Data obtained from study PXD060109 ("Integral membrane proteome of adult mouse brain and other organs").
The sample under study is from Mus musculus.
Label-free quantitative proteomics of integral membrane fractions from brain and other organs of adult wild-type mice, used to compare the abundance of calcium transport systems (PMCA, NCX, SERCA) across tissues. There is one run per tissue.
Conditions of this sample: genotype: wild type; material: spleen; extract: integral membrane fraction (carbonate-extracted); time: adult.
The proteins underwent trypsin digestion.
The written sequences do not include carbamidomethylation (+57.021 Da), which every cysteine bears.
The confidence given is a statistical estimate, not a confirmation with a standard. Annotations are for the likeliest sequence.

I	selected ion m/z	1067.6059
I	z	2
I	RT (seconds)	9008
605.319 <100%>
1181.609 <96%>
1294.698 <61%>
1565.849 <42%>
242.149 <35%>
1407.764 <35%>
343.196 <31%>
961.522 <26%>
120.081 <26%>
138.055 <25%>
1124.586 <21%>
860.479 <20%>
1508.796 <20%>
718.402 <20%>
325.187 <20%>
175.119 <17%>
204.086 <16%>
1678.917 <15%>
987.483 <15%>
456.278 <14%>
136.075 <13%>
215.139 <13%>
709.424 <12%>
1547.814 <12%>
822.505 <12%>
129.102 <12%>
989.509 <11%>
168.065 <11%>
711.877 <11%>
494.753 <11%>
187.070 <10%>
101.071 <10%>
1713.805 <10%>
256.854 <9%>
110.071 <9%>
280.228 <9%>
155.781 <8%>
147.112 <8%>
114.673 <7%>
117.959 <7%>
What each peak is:
* 175.119 = y1+ +R
* 605.319 = y4+ +PFW
* 718.402 = y5+ +I
* 860.479 = y7+ +AA
* 961.522 = y8+ +T
* 1124.586 = y9+ +Y
* 1181.609 = y10+ +G
* 1294.698 = y11+ +L
* 1407.764 = y12+ +L
* 1565.849 = y14+ +GT
* 1678.917 = y15+ +L
* 242.149 = b2+ +LQ
* 343.196 = b3+ +T
* 456.278 = b4+ +L
* 1547.814 = y14-H2O+
* 325.187 = b3-H2O+
* 709.424 = b7-H2O+
* 822.505 = b8-H2O+
* 215.139 = internal-TL
* 101.071 = Imm-Q
* 120.081 = Imm-F
* 136.075 = Imm-Y
Candidate sequences:
  LQTLLGTLLGYTAAIPFWR	99%
Precursor mass error: -0.7 ppm
Matched intensity: 76%
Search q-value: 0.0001
Protein: Protein tweety homolog 3 (Ttyh3, Q6P5F7)
Order not shown by the fragments: L1-Q2, G6-T7, P16-W18